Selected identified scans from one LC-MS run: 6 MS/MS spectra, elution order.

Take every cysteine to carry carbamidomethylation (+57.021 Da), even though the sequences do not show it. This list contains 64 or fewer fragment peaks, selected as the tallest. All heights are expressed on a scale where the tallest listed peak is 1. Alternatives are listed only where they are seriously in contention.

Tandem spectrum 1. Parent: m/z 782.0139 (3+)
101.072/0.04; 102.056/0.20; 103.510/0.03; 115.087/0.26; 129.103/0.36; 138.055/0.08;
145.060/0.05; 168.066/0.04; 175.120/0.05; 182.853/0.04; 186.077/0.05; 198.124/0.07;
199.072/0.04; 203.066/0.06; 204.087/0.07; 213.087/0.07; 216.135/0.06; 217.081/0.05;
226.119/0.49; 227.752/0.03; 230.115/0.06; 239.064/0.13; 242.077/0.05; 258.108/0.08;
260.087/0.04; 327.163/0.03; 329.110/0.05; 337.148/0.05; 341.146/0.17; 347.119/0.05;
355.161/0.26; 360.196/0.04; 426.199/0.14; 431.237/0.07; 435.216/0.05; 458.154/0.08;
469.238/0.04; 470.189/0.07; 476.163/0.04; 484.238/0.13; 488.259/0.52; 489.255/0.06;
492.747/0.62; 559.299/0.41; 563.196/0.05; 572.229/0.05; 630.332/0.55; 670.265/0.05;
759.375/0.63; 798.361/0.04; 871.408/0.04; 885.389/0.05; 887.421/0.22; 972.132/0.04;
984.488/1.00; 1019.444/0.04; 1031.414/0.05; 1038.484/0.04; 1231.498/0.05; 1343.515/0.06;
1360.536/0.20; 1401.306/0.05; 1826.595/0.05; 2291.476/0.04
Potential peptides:
  GSDSESKPDQEAEPQEAAGAQGR (0.99)
Modifications: none; Calculated mass: 2343.0211 Da; Error: -0.5 ppm; Cleavages seen: 16 of 22; Protein's organism: Homo sapiens
Assigned peaks: 984.488 = y10, 759.375 = y8, 492.747 = y10²⁺, 630.332 = y7, 488.259 = y5, 226.119 = int PQ, 559.299 = y6, 355.161 = int EPQ, 887.421 = y9, 1360.536 = b13, 102.056 = immonium E, 341.146 = int PDQ, 426.199 = int AEPQ, 484.238 = y10-NH3²⁺, 258.108 = int QE, 458.154 = b5-H2O, 213.087 = int PD, 198.124 = int PQ-CO, 470.189 = int PDQE, 431.237 = y4, 216.135 = int SK, 203.066 = int SD, 1343.515 = b13-NH3, 230.115 = int QE-CO, 175.120 = y1, 572.229 = b11-NH3²⁺, 435.216 = y9-H2O²⁺, 1231.498 = b12, 347.119 = b4, 670.265 = int PDQEAE, 242.077 = b3-H2O, 337.148 = b7-H2O²⁺, 217.081 = int SE, 145.060 = b2, 563.196 = b6, 329.110 = b4-H2O, 1031.414 = b10, 199.072 = int SE-H2O, 260.087 = b3, 476.163 = b5, 360.196 = y3, 101.072 = immonium Q, 469.238 = int KPDQ

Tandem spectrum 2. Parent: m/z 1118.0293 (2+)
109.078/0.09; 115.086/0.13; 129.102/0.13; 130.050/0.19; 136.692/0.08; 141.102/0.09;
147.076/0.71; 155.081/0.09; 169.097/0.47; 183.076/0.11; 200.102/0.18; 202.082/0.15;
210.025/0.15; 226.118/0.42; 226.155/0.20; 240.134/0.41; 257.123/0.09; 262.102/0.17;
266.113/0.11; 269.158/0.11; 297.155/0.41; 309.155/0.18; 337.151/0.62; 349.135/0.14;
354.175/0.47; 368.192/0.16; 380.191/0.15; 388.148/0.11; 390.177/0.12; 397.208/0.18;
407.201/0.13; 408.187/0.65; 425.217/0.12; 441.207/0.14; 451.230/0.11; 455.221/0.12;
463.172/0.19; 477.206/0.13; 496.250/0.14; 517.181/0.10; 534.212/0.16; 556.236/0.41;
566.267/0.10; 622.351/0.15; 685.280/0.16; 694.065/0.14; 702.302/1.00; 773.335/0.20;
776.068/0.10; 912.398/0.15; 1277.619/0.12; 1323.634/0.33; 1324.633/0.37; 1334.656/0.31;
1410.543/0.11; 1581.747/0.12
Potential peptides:
  AQGPAASAEEPKPVEAPAANSDQ (0.99)
Modifications: none; Calculated mass: 2234.0451 Da; Error: -0.5 ppm; Cleavages seen: 14 of 22; Protein's organism: Homo sapiens
Assigned peaks: 702.302 = y7, 147.076 = y1, 408.187 = b5-NH3, 337.151 = b4-NH3, 169.097 = int PA, 354.175 = b4, 226.118 = int GPA, 556.236 = int PAANSD, 240.134 = int PAA, 297.155 = int GPAA, 1324.633 = y13+i, 1323.634 = y13, 773.335 = y8, 226.155 = int PK, 463.172 = y4, 130.050 = y1-NH3, 397.208 = int PVEA, 200.102 = b2, 262.102 = y2, 534.212 = y5, 685.280 = y7-NH3, 202.082 = int NS, 912.398 = b10, 622.351 = int PKPVEA, 349.135 = y3, 496.250 = b6, 441.207 = int PAANS, 407.201 = b5-H2O, 425.217 = b5, 1581.747 = y15, 183.076 = b2-NH3, 517.181 = y5-NH3, 257.123 = b3, 155.081 = int GP, 141.102 = int PA-CO

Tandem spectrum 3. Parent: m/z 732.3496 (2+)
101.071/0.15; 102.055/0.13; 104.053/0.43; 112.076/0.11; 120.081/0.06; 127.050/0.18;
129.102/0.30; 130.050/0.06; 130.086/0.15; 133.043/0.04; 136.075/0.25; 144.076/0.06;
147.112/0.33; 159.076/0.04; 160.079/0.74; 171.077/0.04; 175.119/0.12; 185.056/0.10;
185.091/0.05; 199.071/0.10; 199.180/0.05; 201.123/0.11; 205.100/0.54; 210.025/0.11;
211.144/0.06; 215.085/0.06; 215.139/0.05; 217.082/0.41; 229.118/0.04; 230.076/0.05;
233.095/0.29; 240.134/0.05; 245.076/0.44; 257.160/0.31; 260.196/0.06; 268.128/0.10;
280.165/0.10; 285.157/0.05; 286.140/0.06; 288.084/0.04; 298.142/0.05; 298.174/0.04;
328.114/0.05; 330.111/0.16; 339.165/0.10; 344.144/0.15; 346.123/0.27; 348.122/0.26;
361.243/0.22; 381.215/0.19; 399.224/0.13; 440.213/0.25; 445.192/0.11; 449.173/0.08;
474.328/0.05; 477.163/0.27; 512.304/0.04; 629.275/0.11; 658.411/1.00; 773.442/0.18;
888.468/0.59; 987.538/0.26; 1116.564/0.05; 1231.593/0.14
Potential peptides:
  MTDEVN(deam)DPSLTIK (0.99)
Modifications: deamidation on N6; Calculated mass: 1462.6861 Da; Error: -1.0 ppm; Cleavages seen: 10 of 12; Protein's organism: Homo sapiens
Assigned peaks: 658.411 = y6, 888.468 = y8, 205.100 = a2, 245.076 = int DE, 104.053 = immonium M, 217.082 = int TD, 147.112 = y1, 129.102 = y1-H2O, 233.095 = b2, 477.163 = b4, 346.123 = int TDE, 348.122 = b3, 987.538 = y9, 361.243 = y3, 773.442 = y7, 330.111 = b3-H2O, 344.144 = int DEV, 130.086 = y1-NH3, 1231.593 = y11, 102.055 = immonium E, 399.224 = int PSLT, 201.123 = int SL, 445.192 = int TDEV, 199.071 = int TD-H2O, 280.165 = int PSL-H2O, 260.196 = y2, 215.085 = b2-H2O, 185.091 = int PS, 474.328 = y4, 328.114 = int N(deam)DP, 215.139 = int LT, 229.118 = int EV, 298.174 = int PSL, 512.304 = int PSLTI

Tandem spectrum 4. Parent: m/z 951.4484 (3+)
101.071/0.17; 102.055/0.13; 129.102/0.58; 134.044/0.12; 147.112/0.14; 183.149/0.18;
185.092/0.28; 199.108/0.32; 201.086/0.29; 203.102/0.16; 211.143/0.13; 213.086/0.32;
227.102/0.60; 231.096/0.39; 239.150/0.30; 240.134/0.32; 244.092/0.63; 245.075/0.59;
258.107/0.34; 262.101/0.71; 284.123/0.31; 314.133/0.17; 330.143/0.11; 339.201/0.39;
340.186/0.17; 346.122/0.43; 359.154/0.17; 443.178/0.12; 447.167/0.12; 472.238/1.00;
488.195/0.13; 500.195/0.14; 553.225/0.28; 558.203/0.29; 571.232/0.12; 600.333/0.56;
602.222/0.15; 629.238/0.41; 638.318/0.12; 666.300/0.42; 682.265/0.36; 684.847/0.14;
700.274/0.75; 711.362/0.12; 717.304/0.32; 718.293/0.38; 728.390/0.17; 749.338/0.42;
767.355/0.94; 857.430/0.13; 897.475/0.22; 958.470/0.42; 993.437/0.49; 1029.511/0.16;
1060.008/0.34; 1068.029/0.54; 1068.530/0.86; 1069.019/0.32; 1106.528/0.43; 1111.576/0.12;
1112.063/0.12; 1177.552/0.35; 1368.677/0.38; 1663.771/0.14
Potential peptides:
  ETTEDAAPPGPTSETPELATEQKPIQD (0.90)
Modifications: none; Calculated mass: 2851.3247 Da; Error: -0.5 ppm; Cleavages seen: 11 of 26; Protein's organism: Homo sapiens
Assigned peaks: 472.238 = y4, 1068.530 = y20²⁺+i, 700.274 = b7-H2O, 262.101 = y2, 244.092 = y2-H2O, 227.102 = int PE, 245.075 = y2-NH3, 600.333 = y5, 1068.029 = y20²⁺, 346.122 = int TED, 958.470 = y8, 629.238 = b6-H2O, 231.096 = b2, 339.201 = int PIQ, 718.293 = b7, 1368.677 = y12, 258.107 = int EQ, 199.108 = int PT, 240.134 = int AAP, 213.086 = b2-H2O, 558.203 = b5-H2O, 183.149 = int PI-CO, 101.071 = immonium Q, 728.390 = y6, 340.186 = int PEL, 359.154 = int TEQ, 314.133 = b3-H2O, 1029.511 = y9, 203.102 = a2, 684.847 = y12²⁺, 857.430 = y7, 102.055 = a1, 211.143 = int PI, 443.178 = b4-H2O, 447.167 = int TTED, 711.362 = y6-NH3, 134.044 = y1

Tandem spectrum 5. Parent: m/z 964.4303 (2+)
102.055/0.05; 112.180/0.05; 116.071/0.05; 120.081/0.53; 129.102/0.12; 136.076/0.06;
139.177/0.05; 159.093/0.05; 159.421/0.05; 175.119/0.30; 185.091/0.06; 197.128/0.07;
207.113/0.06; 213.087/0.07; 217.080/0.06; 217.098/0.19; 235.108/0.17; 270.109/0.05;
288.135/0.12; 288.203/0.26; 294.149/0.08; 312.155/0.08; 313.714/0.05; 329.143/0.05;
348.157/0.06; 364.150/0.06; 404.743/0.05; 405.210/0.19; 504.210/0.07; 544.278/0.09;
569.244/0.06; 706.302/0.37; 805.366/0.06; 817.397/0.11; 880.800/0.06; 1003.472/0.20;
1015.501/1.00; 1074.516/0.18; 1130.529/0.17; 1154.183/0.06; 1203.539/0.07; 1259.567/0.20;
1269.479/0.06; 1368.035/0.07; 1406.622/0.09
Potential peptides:
  FSASEFEDPLVGEDTER (0.99)
Modifications: none; Calculated mass: 1926.8483 Da; Error: -1.2 ppm; Cleavages seen: 9 of 16; Protein's organism: Homo sapiens
Assigned peaks: 1015.501 = y9, 120.081 = immonium F, 706.302 = y6, 175.119 = y1, 1259.567 = y11, 405.210 = y3, 217.098 = b2-H2O, 235.108 = b2, 1130.529 = y10, 288.135 = b3-H2O, 1406.622 = y12, 213.087 = int DP, 504.210 = b5-H2O, 185.091 = int DP-CO, 217.080 = int SE, 805.366 = y7, 207.113 = a2, 364.150 = int SEF, 102.055 = immonium E

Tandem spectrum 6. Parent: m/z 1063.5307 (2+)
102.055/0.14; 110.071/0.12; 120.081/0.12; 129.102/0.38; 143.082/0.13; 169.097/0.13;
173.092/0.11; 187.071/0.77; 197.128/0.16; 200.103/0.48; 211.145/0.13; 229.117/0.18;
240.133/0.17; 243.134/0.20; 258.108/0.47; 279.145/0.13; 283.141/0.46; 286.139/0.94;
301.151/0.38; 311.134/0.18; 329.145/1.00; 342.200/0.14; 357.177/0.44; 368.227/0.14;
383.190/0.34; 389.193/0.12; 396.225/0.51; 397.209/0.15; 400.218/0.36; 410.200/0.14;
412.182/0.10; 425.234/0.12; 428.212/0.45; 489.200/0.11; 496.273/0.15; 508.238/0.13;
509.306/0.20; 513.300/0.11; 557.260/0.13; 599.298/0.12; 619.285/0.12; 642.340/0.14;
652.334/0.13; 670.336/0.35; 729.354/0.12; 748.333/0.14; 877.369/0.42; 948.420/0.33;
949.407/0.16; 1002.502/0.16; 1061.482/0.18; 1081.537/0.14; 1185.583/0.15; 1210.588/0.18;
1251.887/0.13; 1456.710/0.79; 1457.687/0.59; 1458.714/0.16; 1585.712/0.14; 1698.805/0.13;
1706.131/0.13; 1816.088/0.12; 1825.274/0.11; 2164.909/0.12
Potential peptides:
  AAGEVLEPANLLAEEKDEDL (0.99)
Modifications: none; Calculated mass: 2125.0427 Da; Error: +2.0 ppm; Cleavages seen: 10 of 19; Protein's organism: Homo sapiens
Assigned peaks: 329.145 = b4, 286.139 = int GEV, 1456.710 = y13, 396.225 = int PANL, 200.103 = b3, 258.108 = int AGE, 283.141 = int PAN, 428.212 = b5, 357.177 = int AGEV, 877.369 = y7, 301.151 = a4, 400.218 = a5, 670.336 = b7, 948.420 = y8, 509.306 = int PANLL, 311.134 = b4-H2O, 1061.482 = y9, 229.117 = y2-H2O, 102.055 = immonium E, 748.333 = y6, 342.200 = int EVL, 410.200 = b5-H2O, 642.340 = a7, 143.082 = b2, 652.334 = b7-H2O, 619.285 = y5, 412.182 = int EPAN

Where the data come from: The material is from Homo sapiens. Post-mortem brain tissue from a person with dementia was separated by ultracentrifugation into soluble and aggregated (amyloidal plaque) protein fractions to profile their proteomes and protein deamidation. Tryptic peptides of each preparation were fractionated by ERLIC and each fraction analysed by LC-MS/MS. Sample conditions: run type: fraction series; material: post-mortem brain tissue; clinical group: dementia; fraction: ERLIC fraction 16. Spectra were acquired by HCD fragmentation.